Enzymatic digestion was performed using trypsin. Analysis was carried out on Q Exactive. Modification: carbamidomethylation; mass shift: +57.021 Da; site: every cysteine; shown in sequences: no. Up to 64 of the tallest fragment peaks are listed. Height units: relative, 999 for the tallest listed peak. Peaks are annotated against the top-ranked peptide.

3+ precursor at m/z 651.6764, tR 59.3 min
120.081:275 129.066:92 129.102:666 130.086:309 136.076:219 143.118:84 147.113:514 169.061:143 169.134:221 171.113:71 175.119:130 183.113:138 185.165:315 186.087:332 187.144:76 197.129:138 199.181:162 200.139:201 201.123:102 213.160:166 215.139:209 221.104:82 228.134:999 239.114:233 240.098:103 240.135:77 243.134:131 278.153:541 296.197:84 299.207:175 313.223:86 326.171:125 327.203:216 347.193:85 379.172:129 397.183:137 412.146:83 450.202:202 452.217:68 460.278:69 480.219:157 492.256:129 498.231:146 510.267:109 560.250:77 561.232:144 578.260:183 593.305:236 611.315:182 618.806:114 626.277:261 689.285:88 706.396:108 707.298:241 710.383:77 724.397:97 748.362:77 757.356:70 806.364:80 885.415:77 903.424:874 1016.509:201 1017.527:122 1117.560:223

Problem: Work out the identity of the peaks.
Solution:
  228.13 b3
  903.42 y8
  129.10 y1-H2O
  278.15 y2
  147.11 y1
  186.09 int(QG)
  185.17 int(IV-CO)
  130.09 y1-NH3
  626.28 int(PVEQGN(deam))
  707.30 y6
  239.11 int(TH)
  1117.56 y10
  169.13 int(PV-CO)
  327.20 b4
  215.14 int(LT)
  450.20 y4
  1016.51 y9
  200.14 a3
  578.26 y5
  299.21 a4
  213.16 int(IV)
  561.23 y5-NH3
  197.13 int(PV)
  397.18 int(TGTH)
  326.17 int(PVE)
  618.81 y11-H2O++
  689.29 y6-H2O
  143.12 int(GI-CO)
  221.10 int(TH-H2O)
  806.36 y7
  748.36 y14-H2O++
  885.42 y8-H2O
  187.14 int(LT-CO)
  171.11 int(GI)
  452.22 y8++

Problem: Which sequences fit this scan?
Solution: GGIVLTGTHTLPVEQGN(deam)MK [0.98]

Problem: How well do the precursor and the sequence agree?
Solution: m/z (calc) = 651.6752; error = +1.9 ppm.

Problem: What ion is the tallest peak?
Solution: m/z 228.134 is identified as b3, representing the first 3 residues (GGI), charge 1+.

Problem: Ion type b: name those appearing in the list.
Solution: b3 and b4.